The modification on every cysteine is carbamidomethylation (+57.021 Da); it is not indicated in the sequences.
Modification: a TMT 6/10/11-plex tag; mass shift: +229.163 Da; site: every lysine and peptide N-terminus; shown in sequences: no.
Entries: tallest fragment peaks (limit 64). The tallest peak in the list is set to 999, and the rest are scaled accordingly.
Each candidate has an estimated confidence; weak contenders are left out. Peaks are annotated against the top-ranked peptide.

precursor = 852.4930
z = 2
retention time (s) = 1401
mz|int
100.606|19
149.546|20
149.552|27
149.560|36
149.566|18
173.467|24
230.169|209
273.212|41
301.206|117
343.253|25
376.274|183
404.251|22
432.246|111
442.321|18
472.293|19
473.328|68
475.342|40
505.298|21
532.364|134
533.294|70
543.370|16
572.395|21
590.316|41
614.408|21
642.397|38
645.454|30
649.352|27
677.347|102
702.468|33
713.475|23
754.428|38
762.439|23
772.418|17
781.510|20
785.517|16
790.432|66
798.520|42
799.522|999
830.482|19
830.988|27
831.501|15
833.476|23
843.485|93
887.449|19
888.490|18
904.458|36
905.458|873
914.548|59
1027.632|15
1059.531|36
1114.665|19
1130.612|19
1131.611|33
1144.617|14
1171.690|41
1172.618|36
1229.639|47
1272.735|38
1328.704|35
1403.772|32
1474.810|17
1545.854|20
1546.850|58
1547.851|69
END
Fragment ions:
intact tag 230.169
a1 273.212
b1 301.206
y1 376.274
a2 404.251
b2 432.246
y2 475.342
a3 505.298
y3 532.364
b3 533.294
b4 590.316
y4 645.454
a5 649.352
b5 677.347
y5 702.468
a6 762.439
b6-18 772.418
b6 790.432
y6 799.522
precursor-18^2 843.485
b7-18 887.449
b7 905.458
y7 914.548
y8 1027.632
b9 1059.531
y9 1114.665
a10 1144.617
y10 1171.690
b10 1172.618
b11 1229.639
y11 1272.735
b12 1328.704
y12 1403.772
Potential peptides:
- AMTGSLDPGLGVK, probability 0.99
PTMs: only the fixed ones; Calculated mass: 1702.9693 Da; Precursor error: +1.2 ppm; Share of listed intensity explained: 81%; Protein: Aminopeptidase-like protein (CTHT_0065300, G0SG74); Position in protein: 489-501; Species: Chaetomium thermophilum; Residues the ladder does not order: none

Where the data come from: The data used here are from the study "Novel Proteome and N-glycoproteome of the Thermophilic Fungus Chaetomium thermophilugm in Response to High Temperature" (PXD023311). Source species: Thermochaetoides thermophila. Conditions of this sample: strain: CGMCC 3.17990; material: mycelium; medium: CCM medium; time: 3 days growth; temperature: 30, 50 and 55 °C mixed in one TMT set; fraction: 11. Digest: trypsin. Instrument and fragmentation method: Q Exactive Plus, HCD.